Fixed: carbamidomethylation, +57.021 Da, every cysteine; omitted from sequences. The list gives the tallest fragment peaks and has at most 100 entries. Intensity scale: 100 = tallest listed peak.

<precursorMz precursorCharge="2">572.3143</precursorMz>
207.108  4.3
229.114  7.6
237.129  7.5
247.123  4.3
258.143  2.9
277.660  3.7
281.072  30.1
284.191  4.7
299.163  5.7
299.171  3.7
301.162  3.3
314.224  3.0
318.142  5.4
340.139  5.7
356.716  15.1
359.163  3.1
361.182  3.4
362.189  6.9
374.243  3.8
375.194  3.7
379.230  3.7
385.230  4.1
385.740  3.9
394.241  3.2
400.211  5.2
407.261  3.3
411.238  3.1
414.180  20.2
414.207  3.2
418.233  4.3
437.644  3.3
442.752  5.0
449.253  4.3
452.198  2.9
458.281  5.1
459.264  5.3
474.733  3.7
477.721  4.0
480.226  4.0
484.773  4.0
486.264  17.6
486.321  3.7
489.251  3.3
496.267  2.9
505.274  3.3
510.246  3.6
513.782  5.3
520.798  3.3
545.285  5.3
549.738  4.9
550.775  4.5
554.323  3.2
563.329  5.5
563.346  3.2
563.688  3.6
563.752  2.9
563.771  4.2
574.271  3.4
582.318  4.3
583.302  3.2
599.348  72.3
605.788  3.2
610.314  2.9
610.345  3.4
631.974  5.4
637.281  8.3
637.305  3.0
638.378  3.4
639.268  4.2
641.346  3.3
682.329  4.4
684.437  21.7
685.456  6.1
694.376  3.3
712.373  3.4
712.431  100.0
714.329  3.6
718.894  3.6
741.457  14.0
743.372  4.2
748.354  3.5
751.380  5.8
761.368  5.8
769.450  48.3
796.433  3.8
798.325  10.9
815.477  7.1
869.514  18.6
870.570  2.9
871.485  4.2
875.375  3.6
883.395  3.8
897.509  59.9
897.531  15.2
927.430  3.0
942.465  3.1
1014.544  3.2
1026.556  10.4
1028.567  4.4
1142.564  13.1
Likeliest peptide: RLSELLGQEV
Match confidence: secure, 98%
Mods: none
Elemental formula: C49H86N14O17
Calculated monoisotopic mass: 1142.6295 Da
Precursor error: -13.5 ppm
Share of listed intensity explained: 52%
Observed mass: 1142.614 Da
Specificity: one end was not made by the enzyme
Residues the ladder does not order: R1-E4
Peak identities: 712.431 [b6], 599.348 [b5], 897.509 [b8], 769.450 [b7], 684.437 [a6], 869.514 [a8], 486.264 [b4], 356.716 [b6^2], 741.457 [a7], 1026.556 [b9], 229.114 [y2-18], 513.782 [b9^2], 545.285 [y5], 247.123 [y2], 449.253 [b8^2], 582.318 [b5-17], 385.230 [b7^2], 299.171 [internal LGQ], 505.274 [b9-17^2], 641.346 [y6-17]

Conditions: Digestion of the proteins employed trypsin.